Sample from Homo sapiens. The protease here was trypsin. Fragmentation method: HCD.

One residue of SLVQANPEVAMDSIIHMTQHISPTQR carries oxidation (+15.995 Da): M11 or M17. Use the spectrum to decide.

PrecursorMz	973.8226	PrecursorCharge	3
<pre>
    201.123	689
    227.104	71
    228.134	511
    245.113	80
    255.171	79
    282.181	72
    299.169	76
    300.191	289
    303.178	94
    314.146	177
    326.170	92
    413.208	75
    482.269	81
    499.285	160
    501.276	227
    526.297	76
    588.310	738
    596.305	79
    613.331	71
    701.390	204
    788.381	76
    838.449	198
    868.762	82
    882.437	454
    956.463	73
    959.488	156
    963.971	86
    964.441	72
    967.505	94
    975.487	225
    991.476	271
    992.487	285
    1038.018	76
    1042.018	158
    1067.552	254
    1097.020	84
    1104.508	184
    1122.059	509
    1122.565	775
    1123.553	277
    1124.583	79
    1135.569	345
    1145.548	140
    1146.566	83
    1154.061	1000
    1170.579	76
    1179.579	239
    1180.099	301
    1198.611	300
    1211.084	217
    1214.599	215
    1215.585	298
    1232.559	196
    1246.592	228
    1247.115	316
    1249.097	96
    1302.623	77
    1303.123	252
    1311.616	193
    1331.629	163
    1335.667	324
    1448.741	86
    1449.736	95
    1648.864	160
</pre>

y15++ at 882.437, y10 at 1198.611 and y11 at 1335.667 will fit M11 but will not fit M17. The site turns out to be M11: SLVQANPEVAM[Oxidation]DSIIHMTQHISPTQR.

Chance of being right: 0.99
Matched peaks:
303.178	y2
501.276	y4
588.310	y5
701.390	y6
838.449	y7
1067.552	y9
1198.611	y10
1335.667	y11
1448.741	y12
1648.864	y14
882.437	y15++
991.476	y17++
1154.061	y20++
1211.084	y21++
1246.592	y22++
201.123	b2
300.191	b3
499.285	b5
613.331	b6
959.488	y17-CH4SO++
1097.020	y19-NH3++
1122.059	y20-CH4SO++
1145.548	y20-NH3++
1214.599	y22-CH4SO++
282.181	b3-H2O
482.269	b5-NH3
596.305	b6-NH3
992.487	b10-NH3
227.104	PE internal
228.134	VQ internal
299.169	VQA internal
314.146	QAN internal
326.170	PEV internal
1122.565	y20-CH4SO++ 13C
1449.736	y12 13C